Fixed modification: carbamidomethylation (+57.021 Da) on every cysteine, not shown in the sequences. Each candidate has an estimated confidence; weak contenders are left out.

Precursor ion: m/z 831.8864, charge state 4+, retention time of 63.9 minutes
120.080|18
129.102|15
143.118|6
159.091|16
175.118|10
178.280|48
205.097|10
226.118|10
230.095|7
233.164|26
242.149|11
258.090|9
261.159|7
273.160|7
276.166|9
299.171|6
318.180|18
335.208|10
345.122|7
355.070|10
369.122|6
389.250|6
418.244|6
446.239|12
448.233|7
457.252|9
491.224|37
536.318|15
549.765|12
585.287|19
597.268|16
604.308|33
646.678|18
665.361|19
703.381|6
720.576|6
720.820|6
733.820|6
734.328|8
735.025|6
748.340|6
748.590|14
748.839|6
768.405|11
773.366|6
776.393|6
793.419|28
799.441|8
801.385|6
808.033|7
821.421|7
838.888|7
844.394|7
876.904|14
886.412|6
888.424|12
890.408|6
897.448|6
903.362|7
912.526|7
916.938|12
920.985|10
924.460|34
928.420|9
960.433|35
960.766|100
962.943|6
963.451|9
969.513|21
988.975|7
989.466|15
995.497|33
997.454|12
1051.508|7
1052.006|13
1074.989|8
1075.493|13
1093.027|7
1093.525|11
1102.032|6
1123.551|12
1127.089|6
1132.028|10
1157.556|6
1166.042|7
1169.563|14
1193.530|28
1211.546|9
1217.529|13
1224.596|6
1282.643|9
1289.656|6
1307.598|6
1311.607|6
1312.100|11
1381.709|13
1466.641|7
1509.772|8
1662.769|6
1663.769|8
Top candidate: FGIQPCSICLGDAKDPVCLPCDHVHCLR - secure
Theoretical neutral mass: 3323.5130 Da
Mass error: +1.0 ppm
Intensity explained: 32%
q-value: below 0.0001
From protein: E3 ubiquitin-protein ligase RNF213 (RNF213, Q63HN8)
Species: Homo sapiens
Order not fixed by the main ion series: F1-G2, P5-C6, S7-I8, C9-L10, G11-D15, P16-V17, C18-L19, P20-D22, H23-V24, C26-L27
Matched peaks:
| m/z | ion |
|---|---|
| 120.08 | immonium F |
| 175.12 | y1 |
| 205.10 | b2 |
| 299.17 | GIQ internal |
| 318.18 | b3 |
| 345.12 | PCS internal |
| 418.24 | a4 |
| 446.24 | b4 |
| 448.23 | y3 |
| 585.29 | y4 |
| 597.27 | y9^2 |
| 733.82 | y11^2 |
| 734.33 | y11^2 isotope |
| 808.03 | y20^3 |
| 821.42 | y6 |
| 886.41 | b8-NH3 |
| 960.43 | y24^3 |
| 960.77 | y24^3 isotope |
| 1074.99 | y18^2 |
| 1075.49 | y18^2 isotope |
| 1193.53 | y9 |
| 1211.55 | y20^2 |
| 1311.61 | y22^2 |
| 1312.10 | y22^2 isotope |
| 1466.64 | y11 |
| 1662.77 | b15 |
| 1663.77 | b15 isotope |

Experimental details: This one is from Homo sapiens. Sample conditions: strain: U2OS; material: cells; genotype: overexpression of TMEM55B-GFP; extract: GFP immunoprecipitation, gel bands. The sample was digested using trypsin. Spectra from Orbitrap Fusion Lumos, fragmentation method HCD.